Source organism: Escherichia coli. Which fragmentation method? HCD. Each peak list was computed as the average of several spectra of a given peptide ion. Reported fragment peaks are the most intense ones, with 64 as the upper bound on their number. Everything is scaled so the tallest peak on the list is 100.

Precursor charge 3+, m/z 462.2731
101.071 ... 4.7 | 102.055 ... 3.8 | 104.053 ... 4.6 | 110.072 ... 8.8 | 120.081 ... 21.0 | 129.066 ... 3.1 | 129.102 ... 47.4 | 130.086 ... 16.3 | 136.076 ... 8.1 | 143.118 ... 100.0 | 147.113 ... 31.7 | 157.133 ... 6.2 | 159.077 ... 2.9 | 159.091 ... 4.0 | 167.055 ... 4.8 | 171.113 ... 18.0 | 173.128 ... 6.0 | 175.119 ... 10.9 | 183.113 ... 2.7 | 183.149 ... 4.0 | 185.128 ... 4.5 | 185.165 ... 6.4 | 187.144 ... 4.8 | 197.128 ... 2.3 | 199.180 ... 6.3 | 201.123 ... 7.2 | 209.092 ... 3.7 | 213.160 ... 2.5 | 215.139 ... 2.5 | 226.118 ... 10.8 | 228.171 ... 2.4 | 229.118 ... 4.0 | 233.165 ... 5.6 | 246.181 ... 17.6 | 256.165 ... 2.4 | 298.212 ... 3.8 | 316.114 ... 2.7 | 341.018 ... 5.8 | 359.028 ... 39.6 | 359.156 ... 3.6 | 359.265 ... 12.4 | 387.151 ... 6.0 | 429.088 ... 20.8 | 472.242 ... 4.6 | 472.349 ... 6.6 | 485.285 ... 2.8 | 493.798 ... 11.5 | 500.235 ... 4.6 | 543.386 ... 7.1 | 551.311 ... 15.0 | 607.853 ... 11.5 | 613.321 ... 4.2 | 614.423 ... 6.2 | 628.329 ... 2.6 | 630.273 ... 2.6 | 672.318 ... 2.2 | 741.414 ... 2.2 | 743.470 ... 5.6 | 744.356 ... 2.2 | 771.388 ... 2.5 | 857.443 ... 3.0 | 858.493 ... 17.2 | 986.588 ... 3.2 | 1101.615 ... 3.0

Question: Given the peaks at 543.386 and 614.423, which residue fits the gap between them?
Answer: gap=71.037; residue=alanine (A); residue mass=71.037

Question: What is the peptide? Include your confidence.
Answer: GLIDKDEAAILVK (confident)

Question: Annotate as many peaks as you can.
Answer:
143.118,a2+
129.102,y1-H2O+
147.113,y1+
171.113,b2+
246.181,y2+
858.493,y8+
130.086,y1-NH3+
551.311,y10++
359.265,y3+
607.853,y11++
493.798,y9++
201.123,internal ID-CO
543.386,y5+
472.349,y4+
185.165,internal LV-CO
157.133,internal AI-CO
614.423,y6+
387.151,internal DEAA
743.470,y7+
472.242,internal IDKD
185.128,internal AI
229.118,internal ID
102.055,Imm-E
298.212,internal AIL
359.156,internal DKD
986.588,y9+
1101.615,y10+
485.285,y9-NH3++
316.114,internal DEA
771.388,b7+
213.160,internal LV
256.165,internal AAI
228.171,y2-H2O+

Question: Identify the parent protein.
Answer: Acyl-coenzyme A dehydrogenase (fadE, Q47146), residues 766 to 778.

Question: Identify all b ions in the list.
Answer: b2 and b7.

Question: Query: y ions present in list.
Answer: y1, y2, y3, y4, y5, y6, y7, y8, y9, y10 and y11.